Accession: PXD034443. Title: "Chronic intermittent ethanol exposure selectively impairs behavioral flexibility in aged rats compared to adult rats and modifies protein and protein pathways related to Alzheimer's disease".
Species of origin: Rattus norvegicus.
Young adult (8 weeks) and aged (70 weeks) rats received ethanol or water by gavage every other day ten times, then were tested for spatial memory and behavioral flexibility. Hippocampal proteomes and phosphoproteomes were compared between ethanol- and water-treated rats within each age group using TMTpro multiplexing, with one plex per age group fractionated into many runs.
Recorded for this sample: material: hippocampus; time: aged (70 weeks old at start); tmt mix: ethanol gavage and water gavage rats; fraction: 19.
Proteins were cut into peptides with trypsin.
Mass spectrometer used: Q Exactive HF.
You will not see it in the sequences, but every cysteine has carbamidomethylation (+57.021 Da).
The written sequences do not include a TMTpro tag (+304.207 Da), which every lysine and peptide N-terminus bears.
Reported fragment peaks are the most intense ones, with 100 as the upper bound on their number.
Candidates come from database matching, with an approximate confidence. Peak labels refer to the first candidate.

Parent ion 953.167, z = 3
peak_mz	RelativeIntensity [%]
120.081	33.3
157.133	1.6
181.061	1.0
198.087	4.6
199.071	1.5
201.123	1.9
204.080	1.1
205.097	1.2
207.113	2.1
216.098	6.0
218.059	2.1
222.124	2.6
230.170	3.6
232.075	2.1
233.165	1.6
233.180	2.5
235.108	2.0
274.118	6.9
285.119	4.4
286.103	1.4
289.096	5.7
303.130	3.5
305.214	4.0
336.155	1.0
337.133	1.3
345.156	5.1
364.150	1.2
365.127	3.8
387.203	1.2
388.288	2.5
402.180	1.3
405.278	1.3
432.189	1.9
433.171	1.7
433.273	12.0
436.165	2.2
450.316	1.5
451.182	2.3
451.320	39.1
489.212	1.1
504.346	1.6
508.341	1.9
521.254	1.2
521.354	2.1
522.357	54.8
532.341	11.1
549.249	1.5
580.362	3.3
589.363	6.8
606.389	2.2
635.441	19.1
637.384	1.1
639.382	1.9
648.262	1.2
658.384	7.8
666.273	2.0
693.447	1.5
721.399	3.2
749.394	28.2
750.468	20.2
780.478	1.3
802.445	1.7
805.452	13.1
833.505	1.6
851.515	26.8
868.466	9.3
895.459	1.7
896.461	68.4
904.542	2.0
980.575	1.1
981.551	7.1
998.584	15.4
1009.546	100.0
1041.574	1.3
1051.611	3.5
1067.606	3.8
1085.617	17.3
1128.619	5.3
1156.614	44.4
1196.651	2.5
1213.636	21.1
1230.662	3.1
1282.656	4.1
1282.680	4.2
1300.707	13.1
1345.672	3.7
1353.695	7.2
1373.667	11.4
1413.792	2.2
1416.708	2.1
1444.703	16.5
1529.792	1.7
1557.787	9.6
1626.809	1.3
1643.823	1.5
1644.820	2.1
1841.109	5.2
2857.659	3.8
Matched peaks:
m/z 451.320: y1 +K
m/z 522.357: y2 +A
m/z 635.441: y3 +I
m/z 750.468: y4 +D
m/z 851.515: y5 +T
m/z 998.584: y6 +F
m/z 1085.617: y7 +S
m/z 1300.707: y9 +SQ
m/z 1413.792: y10 +I
m/z 433.273: b1 +Q
m/z 532.341: b2 +V
m/z 589.363: b3 +G
m/z 749.394: b4 +C
m/z 896.461: b5 +F
m/z 1009.546: b6 +L
m/z 1156.614: b7 +F
m/z 1213.636: b8 +G
m/z 1373.667: b9 +C
m/z 1444.703: b10 +A
m/z 1557.787: b11 +I
m/z 1644.820: b12 +S
m/z 833.505: y5-H2O
m/z 980.575: y6-H2O
m/z 981.551: y6-NH3
m/z 1067.606: y7-H2O
m/z 1196.651: y8-NH3
m/z 1626.809: b12-H2O
m/z 405.278: a1
m/z 504.346: a2
m/z 721.399: a4
m/z 868.466: a5
m/z 1128.619: a7
m/z 1345.672: a9
m/z 1416.708: a10
m/z 1529.792: a11
m/z 198.087: internal SQ-H2O
m/z 201.123: internal IS
m/z 204.080: internal CA-CO
m/z 205.097: internal FG
m/z 207.113: internal SF-CO
m/z 216.098: internal SQ
m/z 218.059: internal GC
m/z 232.075: internal CA
m/z 235.108: internal SF
m/z 285.119: internal SQS-H2O
m/z 289.096: internal GCA
m/z 303.130: internal SQS
m/z 336.155: internal SFT
m/z 345.156: internal CAI
m/z 364.150: internal FTD
m/z 365.127: internal GCF
m/z 402.180: internal GCAI
m/z 432.189: internal CAIS
m/z 436.165: internal FGCA
m/z 451.182: internal SFTD
m/z 120.081: F immonium
m/z 305.214: intact tag
Match: QVGCFLFGCAISQSFTDIAK
Estimated probability: 99%
Modified residues: only the fixed ones; Molecular formula: C116[13C]14H203N27[15N]4O36S2; Bond coverage: 19 of 19